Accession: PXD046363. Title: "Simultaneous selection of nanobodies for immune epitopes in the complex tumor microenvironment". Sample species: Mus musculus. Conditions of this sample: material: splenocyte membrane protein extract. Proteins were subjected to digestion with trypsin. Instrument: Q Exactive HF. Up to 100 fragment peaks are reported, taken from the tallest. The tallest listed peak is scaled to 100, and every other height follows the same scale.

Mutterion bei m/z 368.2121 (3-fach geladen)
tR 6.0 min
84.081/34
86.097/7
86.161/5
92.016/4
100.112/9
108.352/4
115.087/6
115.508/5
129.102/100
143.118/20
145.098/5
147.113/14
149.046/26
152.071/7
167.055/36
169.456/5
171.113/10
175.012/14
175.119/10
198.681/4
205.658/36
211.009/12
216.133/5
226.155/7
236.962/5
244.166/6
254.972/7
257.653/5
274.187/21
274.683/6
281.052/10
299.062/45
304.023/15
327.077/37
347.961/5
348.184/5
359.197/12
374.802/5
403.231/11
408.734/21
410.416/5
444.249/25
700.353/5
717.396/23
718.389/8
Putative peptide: SKAVGEKEVR
Estimated confidence: 85%
Close rivals: another sequence or form (15%)
Molecular formula: C46H83N15O16; Precursor mass error: +0.2 ppm; Share of listed intensity explained: 26%; Bond coverage: 6 of 9; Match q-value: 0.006; Protein match: NADH dehydrogenase [ubiquinone] 1 alpha subcomplex subunit 9, mitochondrial (Ndufa9, Q9DC69); Organism: Mus musculus; Order not shown by the fragments: S1-K2, G5-K7
Ion assignments: K-NH3 immonium 84.08 | y8(2+) 444.25 | y6 717.40 | y7(2+) 408.73 | y2 274.19 | y6(2+) 359.20 | y3 403.23 | y1 175.12 | y6-NH3 700.35 | y4-NH3(2+) 257.65 | b2 216.13